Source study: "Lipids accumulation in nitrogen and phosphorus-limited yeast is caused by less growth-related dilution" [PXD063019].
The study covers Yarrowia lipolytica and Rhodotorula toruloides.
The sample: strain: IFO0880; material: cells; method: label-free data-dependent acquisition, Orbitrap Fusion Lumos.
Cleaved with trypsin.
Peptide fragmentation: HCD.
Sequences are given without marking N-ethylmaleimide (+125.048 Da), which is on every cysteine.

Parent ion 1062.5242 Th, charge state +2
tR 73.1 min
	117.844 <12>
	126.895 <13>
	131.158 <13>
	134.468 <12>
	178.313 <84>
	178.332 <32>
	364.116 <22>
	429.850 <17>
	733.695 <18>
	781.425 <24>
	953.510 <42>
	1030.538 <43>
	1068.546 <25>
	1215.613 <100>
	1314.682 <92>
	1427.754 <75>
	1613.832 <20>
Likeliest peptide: SM[+15.9949]EFSVIVFDTAPTGHTLR
Match probability: 90%
Could also be: nothing close
PTMs: oxidation on M2
Theoretical neutral mass: 2123.0357 Da
Matched intensity: 59%
Bond coverage: 7 of 18
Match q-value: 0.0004
Residues whose order the peaks leave open: S1-E3, F4-V6, T11-A12, P13-R19
Matched peaks:
b3	364.116
y7	781.425
y9	953.510
y10	1068.546
y11	1215.613
y12	1314.682
y13	1427.754